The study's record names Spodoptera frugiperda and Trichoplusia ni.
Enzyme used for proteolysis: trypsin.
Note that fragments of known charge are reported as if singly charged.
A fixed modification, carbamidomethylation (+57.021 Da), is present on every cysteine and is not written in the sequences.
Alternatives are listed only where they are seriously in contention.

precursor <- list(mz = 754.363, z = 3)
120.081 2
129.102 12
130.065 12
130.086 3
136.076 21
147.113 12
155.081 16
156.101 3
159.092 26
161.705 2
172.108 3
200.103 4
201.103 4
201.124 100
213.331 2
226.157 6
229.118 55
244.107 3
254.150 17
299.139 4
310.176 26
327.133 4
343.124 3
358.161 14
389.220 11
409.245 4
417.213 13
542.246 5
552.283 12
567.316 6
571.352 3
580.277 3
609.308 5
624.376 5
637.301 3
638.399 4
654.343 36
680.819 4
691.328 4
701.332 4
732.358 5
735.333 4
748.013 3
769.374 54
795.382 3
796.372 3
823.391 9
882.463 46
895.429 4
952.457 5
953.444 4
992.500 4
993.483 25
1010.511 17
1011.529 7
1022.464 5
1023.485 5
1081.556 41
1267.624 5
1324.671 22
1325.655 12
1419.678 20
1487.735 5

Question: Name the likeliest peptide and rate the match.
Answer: DLEPGVYYGWAQLDSGTVYK
Match probability: 99%
Alternative assignments: n/a

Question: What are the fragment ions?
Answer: y1 +K (147.113); y2 +Y (310.176); y3 +V (409.245); y5 +GT (567.316); y6 +S (654.343); y7 +D (769.374); y8 +L (882.463); y9 +Q (1010.511); y10 +A (1081.556); y11 +W (1267.624); y12 +G (1324.671); y13 +Y (1487.735); y17^2 (952.457); b2 +DL (229.118); b3 +E (358.161); y1-18 (129.102); y1-17 (130.086); y9-18 (992.500); y9-17 (993.483); y16-17^2 (895.429); a2 (201.124); int. PG (155.081); int. AQ-28 (172.108); int. AQ (200.103); int. GW (244.107); int. PGV (254.150); int. YY-28 (299.139); int. YY (327.133); int. PGVY (417.213); int. PGVYY (580.277); int. PGVYYG (637.301); imm(Y) (136.076); imm(W) (159.092)